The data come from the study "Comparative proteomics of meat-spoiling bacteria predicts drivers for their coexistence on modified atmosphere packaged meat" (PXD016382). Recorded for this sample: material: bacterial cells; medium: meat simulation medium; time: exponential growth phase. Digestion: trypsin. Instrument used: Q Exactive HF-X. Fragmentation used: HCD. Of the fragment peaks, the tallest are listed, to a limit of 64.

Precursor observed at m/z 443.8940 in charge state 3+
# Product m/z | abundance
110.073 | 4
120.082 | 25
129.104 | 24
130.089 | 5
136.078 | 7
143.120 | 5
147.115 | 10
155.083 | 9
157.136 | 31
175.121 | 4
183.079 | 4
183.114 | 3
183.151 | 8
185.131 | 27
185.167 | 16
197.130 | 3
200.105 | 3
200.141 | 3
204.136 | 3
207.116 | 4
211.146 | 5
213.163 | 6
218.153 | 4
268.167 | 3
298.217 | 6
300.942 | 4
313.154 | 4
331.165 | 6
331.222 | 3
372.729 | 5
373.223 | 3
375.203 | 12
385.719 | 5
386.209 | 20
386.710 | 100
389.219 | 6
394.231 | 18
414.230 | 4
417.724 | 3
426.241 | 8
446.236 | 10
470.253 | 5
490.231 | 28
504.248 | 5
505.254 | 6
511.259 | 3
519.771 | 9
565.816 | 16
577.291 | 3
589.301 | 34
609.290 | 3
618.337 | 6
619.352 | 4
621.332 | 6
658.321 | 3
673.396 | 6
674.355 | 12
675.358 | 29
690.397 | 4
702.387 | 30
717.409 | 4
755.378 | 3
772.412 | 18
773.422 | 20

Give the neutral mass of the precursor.
Neutral mass = 3 × (m/z − 1.00728) = 1328.660 Da.

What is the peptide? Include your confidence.
GSFFGLNHGHTR - firm, 99%

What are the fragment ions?
y1 (175.121), y3++ (207.116), y4 (470.253), y7++ (417.724), y8++ (446.236), y9++ (519.771), y5-H2O (589.301), y9-NH3++ (511.259), H immonium (110.073), F immonium (120.082)
Looks chimeric with: LPGIDGNAK (2+), giving y1 (147.115), b2 (211.146), y2 (218.153), b3 (268.167), y4 (389.219), y5 (504.248), y7 (674.355)